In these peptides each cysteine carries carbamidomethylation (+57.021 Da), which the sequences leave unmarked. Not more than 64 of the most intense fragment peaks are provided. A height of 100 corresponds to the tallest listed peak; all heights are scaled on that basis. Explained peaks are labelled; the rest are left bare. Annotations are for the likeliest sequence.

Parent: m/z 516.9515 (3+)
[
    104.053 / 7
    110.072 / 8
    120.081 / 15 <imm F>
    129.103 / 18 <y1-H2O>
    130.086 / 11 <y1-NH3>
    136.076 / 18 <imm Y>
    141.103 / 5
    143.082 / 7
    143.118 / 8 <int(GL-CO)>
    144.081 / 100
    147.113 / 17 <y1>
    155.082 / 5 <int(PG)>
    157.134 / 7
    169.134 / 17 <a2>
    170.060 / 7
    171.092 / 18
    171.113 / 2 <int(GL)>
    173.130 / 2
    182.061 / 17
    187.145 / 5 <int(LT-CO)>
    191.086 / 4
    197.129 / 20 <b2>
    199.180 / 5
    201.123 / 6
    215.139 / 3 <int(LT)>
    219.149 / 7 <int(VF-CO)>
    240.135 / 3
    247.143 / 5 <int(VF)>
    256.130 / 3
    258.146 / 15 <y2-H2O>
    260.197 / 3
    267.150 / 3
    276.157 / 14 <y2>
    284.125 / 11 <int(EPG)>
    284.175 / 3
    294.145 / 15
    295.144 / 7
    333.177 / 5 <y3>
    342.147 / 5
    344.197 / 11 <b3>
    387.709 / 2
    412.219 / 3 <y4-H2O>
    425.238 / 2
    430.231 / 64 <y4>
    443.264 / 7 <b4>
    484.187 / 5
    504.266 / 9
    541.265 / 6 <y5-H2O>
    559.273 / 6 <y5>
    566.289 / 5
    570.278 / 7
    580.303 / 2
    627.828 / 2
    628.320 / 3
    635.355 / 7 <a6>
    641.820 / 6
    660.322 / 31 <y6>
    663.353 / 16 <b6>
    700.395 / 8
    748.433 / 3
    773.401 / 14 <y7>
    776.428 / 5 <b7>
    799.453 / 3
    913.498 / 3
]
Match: PVFVYGLLTEPGEK 0.99
Modified residues: none
Theoretical neutral mass: 1547.8235 Da
Explained intensity: 56%
Bonds covered: 11 of 13
Measured neutral mass: 1547.833 Da

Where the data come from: Species: Homo sapiens. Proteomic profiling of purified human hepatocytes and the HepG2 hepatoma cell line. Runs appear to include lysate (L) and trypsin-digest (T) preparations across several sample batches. Sample details: method: Q Exactive, LC-MS/MS. The proteins had been digested by trypsin. Fragmented using HCD.